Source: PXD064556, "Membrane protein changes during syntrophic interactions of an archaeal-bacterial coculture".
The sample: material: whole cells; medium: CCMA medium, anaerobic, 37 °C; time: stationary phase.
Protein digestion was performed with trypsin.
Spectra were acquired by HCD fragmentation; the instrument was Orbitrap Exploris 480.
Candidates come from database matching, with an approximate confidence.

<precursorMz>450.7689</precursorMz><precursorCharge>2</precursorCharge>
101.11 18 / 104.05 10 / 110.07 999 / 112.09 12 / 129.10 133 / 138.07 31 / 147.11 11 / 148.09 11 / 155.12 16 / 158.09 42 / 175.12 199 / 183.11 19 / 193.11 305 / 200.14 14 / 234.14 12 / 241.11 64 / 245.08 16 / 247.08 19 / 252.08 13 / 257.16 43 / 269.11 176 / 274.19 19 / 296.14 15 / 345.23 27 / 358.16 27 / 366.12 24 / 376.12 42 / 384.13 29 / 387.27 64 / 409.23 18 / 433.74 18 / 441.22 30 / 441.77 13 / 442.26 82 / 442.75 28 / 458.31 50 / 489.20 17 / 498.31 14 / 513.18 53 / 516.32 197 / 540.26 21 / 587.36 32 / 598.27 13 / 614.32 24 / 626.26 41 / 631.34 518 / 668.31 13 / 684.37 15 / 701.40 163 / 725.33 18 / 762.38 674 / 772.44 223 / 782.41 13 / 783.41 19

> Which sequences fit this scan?
  KANELGIR | 99%

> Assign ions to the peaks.
101.11: a1 | 112.09: imm(R-NH3) | 158.09: y1-NH3 | 175.12: y1 | 183.11: b2-NH3 | 200.14: b2 | 345.23: y3 | 442.26: parent-NH3^2+ | 458.31: y4 | 587.36: y5 | 684.37: y6-NH3 | 701.40: y6 | 772.44: y7
Probable co-eluting peptide: HMDEIVR, charge 2, m/z 450.23; its peaks: 269.11: b2 | 274.19: y2 | 384.13: b3 | 387.27: y3 | 513.18: b4 | 516.32: y4 | 626.26: b5 | 631.34: y5 | 725.33: b6 | 762.38: y6